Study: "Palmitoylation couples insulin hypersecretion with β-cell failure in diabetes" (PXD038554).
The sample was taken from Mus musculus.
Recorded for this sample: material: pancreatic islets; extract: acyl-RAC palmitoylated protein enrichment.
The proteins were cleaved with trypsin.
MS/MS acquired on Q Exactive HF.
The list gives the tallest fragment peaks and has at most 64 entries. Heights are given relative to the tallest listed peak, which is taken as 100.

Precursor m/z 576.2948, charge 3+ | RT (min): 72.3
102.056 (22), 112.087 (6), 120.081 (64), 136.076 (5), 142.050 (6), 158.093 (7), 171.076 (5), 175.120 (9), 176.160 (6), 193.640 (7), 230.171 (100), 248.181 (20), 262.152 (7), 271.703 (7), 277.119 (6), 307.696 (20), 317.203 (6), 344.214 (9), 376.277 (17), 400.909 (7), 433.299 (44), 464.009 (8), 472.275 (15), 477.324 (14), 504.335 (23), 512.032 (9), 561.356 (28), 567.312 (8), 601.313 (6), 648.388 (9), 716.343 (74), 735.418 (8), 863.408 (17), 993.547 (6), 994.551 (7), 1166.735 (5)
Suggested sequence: (+229.16)-GGQEDFESSGAGK(+229.16) [firm, 99%]
Modifications: a TMT 6/10/11-plex tag on the N-terminus and a TMT 6/10/11-plex tag on K13
Chemical formula: C67[13C]8H117N17[15N]2O27
Monoisotopic mass: 1725.8575 Da
Precursor mass error: +2.9 ppm
Bond coverage: 11 of 12
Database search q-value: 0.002
From protein: Keratin, type I cytoskeletal 9 (KRT9, P35527)
Protein's organism: Homo sapiens
Measured neutral mass: 1725.863 Da
Termini: one end was not made by the enzyme
Annotated peaks:
- 376.277: y1 +K(+229.16)
- 433.299: y2 +G
- 504.335: y3 +A
- 561.356: y4 +G
- 648.388: y5 +S
- 735.418: y6 +S
- 344.214: b2 +(+229.16)-GG
- 472.275: b3 +Q
- 601.313: b4 +E
- 716.343: b5 +D
- 863.408: b6 +F
- 277.119: int. FE
- 102.056: immonium E
- 120.081: immonium F
- 230.171: cleaved tag